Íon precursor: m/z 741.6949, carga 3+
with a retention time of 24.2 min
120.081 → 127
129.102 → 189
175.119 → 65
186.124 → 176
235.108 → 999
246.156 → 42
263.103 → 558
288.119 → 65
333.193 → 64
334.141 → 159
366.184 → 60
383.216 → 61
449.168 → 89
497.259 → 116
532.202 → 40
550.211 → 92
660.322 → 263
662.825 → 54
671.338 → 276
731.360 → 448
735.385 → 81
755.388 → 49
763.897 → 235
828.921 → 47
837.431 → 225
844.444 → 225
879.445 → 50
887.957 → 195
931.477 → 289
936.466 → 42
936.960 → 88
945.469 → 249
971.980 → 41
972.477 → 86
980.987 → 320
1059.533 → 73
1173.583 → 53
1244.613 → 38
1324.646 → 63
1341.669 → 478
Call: DFADTFGKPANQSLAYNHAR
Probability: 99%
Alternative assignments: n/a
Modifications: none
Calculated mass: 2222.0505 Da
Precursor mass error: +5.6 ppm
Explained intensity: 97%
Bond coverage: 18 of 19
Organism: Methanococcus maripaludis
Measured neutral mass: 2222.063 Da
Residues the ladder does not order: D1-F2
Peak assignments:
120.081 → 127 [imm. F]
129.102 → 189 [?]
175.119 → 65 [y1]
186.124 → 176 [internal GK]
235.108 → 999 [a2]
246.156 → 42 [y2]
263.103 → 558 [b2]
288.119 → 65 [internal ADT]
333.193 → 64 [internal FGK]
334.141 → 159 [b3]
366.184 → 60 [y6 2+]
383.216 → 61 [y3]
449.168 → 89 [b4]
497.259 → 116 [y4]
532.202 → 40 [b5-H2O]
550.211 → 92 [b5]
660.322 → 263 [y5]
662.825 → 54 [y12-NH3 2+]
671.338 → 276 [y12 2+]
731.360 → 448 [y6]
735.385 → 81 [y13 2+]
755.388 → 49 [y14-NH3 2+]
763.897 → 235 [y14 2+]
828.921 → 47 [y15-NH3 2+]
837.431 → 225 [y15 2+]
844.444 → 225 [y7]
879.445 → 50 [y16-NH3 2+]
887.957 → 195 [y16 2+]
931.477 → 289 [y8]
936.466 → 42 [y17-H2O 2+]
936.960 → 88 [y17-NH3 2+]
945.469 → 249 [y17 2+]
971.980 → 41 [y18-H2O 2+]
972.477 → 86 [y18-NH3 2+]
980.987 → 320 [y18 2+]
1059.533 → 73 [y9]
1173.583 → 53 [y10]
1244.613 → 38 [y11]
1324.646 → 63 [y12-NH3]
1341.669 → 478 [y12]

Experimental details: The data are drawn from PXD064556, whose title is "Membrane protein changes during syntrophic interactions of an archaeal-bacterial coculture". The study covers Nitratidesulfovibrio vulgaris str. Hildenborough and Methanococcus maripaludis S2. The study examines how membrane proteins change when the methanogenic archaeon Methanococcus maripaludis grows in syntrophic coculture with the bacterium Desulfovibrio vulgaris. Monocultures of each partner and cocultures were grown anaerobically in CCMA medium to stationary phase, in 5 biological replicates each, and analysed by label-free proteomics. Sample conditions: treatment: monoculture; material: whole cells; medium: CCMA medium, anaerobic, 37 °C; time: stationary phase. enzyme=trypsin. Instrument and fragmentation method: Orbitrap Exploris 480, HCD.